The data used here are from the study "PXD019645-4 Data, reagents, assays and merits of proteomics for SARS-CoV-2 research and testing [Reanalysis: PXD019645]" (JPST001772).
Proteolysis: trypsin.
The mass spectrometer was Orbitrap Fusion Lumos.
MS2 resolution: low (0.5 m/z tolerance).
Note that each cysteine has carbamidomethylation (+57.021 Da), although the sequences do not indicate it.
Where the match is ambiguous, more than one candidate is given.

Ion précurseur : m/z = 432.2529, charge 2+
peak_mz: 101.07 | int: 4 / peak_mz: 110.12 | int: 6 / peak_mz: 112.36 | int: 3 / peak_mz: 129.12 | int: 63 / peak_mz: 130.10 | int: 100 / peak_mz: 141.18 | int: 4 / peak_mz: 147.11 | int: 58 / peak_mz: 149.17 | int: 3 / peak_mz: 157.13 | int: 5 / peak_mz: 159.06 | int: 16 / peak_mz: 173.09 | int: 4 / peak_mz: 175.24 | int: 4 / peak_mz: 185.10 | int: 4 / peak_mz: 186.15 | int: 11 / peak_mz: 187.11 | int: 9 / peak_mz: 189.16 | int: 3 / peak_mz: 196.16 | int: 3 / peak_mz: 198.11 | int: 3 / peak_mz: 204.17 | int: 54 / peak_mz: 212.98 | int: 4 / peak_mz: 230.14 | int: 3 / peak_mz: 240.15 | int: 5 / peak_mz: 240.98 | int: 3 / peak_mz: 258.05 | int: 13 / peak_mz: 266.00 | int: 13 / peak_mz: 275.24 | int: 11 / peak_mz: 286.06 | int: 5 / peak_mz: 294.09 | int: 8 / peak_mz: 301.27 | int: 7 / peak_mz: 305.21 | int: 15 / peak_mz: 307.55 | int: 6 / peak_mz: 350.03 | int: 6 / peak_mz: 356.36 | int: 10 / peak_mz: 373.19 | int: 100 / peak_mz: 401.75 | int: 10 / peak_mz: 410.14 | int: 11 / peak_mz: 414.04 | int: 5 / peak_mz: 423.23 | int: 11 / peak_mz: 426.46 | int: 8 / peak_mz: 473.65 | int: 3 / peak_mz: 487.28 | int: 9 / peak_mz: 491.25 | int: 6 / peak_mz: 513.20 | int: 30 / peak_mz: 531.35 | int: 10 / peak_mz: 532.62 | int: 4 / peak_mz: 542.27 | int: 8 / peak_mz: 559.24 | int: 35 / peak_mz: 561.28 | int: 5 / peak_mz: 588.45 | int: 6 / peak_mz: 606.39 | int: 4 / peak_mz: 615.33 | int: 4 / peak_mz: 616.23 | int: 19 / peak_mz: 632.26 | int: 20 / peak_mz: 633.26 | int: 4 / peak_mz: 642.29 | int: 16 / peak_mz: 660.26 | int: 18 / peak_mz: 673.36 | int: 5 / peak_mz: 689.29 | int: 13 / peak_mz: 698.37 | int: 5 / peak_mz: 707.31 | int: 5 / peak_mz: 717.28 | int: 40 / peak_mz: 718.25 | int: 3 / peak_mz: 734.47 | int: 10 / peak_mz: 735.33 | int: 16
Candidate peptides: {"QGFLLTGK": "90%"}
Modifications: none; Calculated mass: 862.4913 Da; Precursor mass error: -0.0 ppm; Order not fixed by the main ion series: none
Identified fragments:
* 130.10 = y1-NH3+
* 129.12 = y1-H2O+
* 147.11 = y1+
* 204.17 = y2+
* 717.28 = b7+
* 559.24 = b5+
* 513.20 = y5-H2O+
* 660.26 = b6+
* 642.29 = b6-H2O+
* 735.33 = y7+
* 305.21 = y3+ or a3+
* 423.23 = precursor-H2O++
* 186.15 = b2+
* 531.35 = y5+
* 542.27 = b5-NH3+
* 101.07 = a1+
* 718.25 = b7+ isotope